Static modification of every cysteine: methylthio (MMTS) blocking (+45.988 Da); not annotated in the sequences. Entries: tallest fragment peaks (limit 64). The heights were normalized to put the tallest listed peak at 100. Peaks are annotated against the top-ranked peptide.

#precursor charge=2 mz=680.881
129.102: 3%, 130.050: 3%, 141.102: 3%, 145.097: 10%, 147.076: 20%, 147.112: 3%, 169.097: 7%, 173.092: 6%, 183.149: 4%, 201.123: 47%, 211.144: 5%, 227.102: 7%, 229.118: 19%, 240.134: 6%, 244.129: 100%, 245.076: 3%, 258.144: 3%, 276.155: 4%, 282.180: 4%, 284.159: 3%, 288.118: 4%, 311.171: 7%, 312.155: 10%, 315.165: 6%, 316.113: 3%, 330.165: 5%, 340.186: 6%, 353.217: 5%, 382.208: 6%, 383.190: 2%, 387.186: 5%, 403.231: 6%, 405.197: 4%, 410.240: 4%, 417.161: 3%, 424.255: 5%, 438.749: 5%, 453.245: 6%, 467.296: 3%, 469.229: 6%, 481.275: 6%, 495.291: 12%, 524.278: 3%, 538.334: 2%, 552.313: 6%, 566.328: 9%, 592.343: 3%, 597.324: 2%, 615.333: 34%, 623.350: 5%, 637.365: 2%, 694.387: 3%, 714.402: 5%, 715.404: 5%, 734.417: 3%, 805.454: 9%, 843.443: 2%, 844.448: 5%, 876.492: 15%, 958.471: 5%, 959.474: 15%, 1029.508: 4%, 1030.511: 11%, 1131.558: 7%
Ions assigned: 147.076 (y1 +Q), 244.129 (y2 +P), 315.165 (y3 +A), 169.097 (b2 +AP), 240.134 (b3 +A), 353.217 (b4 +I), 424.255 (b5 +A), 495.291 (b6 +A), 566.328 (b7 +A), 734.417 (b9 +PA), 805.454 (b10 +A), 876.492 (b11 +A), 130.050 (y1-NH3), 227.102 (y2-NH3), 141.102 (a2), 467.296 (a6), 538.334 (a7), 282.180 (PAI internal), 311.171 (AAAP internal), 410.240 (PAAAV internal), 481.275 (PAAAVA internal)
Potential peptides:
#1 APAIAAAPAAAVAAPQ: 0.99
Modified residues: none | Molecular formula: C61H101N17O18 | Calculated mass: 1359.7510 Da | Intensity explained: 44% | Bond coverage: 12 of 15 | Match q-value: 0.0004 | Residues the ladder does not order: A1-P2, P8-A9, V12-A13

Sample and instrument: The specimen is from Marchantia polymorpha. Peptides were produced with trypsin as the protease. Measured on Orbitrap Exploris 480 (HCD).